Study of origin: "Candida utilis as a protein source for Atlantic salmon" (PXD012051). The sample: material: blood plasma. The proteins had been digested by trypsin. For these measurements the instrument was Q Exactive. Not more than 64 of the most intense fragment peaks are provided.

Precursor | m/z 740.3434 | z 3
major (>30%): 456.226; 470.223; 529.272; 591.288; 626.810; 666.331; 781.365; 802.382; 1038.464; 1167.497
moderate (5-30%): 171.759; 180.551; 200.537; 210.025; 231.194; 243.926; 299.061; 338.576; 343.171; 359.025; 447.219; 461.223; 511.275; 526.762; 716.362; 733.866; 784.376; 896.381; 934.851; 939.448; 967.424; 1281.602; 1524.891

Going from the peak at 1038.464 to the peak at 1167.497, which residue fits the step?
Gap 129.033: glutamate (E), residue mass 129.043.

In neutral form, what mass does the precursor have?
With 1.00728 as the proton mass, (m/z − 1.00728) × 3 = 2218.008 Da.

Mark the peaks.
y4	529.272
y5	666.331
y6	781.365
y7	896.381
y8	967.424
y9	1038.464
y10	1167.497
b3	343.171
b8	802.382
b9	939.448
b9++	470.223
b10++	526.762
b11++	591.288
b12++	626.810
b8-H2O	784.376
b9-H2O++	461.223

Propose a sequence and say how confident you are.
#1 ADRPGFASHLEAADDHPRQE (prob. 0.99)

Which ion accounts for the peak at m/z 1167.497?
The signal at m/z 1167.497 corresponds to y10, namely the last 10 residues (EAADDHPRQE), charge 1+.

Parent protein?
Integrin beta (ITB1, C0HBK5), residues 743 to 762.